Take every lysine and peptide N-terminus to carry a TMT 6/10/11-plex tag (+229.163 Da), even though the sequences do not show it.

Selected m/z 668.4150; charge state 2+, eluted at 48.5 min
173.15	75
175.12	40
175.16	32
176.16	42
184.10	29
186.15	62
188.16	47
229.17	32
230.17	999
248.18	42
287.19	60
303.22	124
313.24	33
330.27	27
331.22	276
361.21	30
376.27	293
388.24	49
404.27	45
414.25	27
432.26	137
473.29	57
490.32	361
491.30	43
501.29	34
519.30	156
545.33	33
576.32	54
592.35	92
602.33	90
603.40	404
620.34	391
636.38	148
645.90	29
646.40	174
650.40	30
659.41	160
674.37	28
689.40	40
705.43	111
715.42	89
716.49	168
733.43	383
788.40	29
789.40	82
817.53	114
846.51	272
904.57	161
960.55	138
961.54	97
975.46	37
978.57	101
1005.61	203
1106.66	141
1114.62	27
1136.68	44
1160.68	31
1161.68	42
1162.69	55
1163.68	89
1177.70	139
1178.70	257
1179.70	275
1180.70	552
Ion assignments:
m/z 376.27: y1
m/z 490.32: y2
m/z 603.40: y3
m/z 716.49: y4
m/z 817.53: y5
m/z 904.57: y6
m/z 1005.61: y7
m/z 331.22: b1
m/z 432.26: b2
m/z 519.30: b3
m/z 620.34: b4
m/z 733.43: b5
m/z 846.51: b6
m/z 960.55: b7
m/z 473.29: y2-NH3
m/z 414.25: b2-H2O
m/z 501.29: b3-H2O
m/z 602.33: b4-H2O
m/z 715.42: b5-H2O
m/z 303.22: a1
m/z 404.27: a2
m/z 491.30: a3
m/z 592.35: a4
m/z 705.43: a5
m/z 659.41: p-H2O^2+
m/z 230.17: intact tag
Candidates: {"TTSTILNK": "99%"}
Modifications: only the fixed ones; Calculated monoisotopic mass: 1334.8175 Da; Precursor mass error: -1.5 ppm; Matched intensity: 63%; Cleavages seen: 7 of 7; Precursor neutral mass: 1334.815 Da; Residues whose order the peaks leave open: none

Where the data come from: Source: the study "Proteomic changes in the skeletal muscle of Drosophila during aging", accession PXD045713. Source species: Drosophila melanogaster. The sample: run type: fraction series; strain: w1118; material: thorax (skeletal muscle), male; mixed conditions: age 1 week and 8 weeks; fraction: 1. Digestion of the proteins employed trypsin. How were the spectra acquired? On Orbitrap Fusion, using HCD.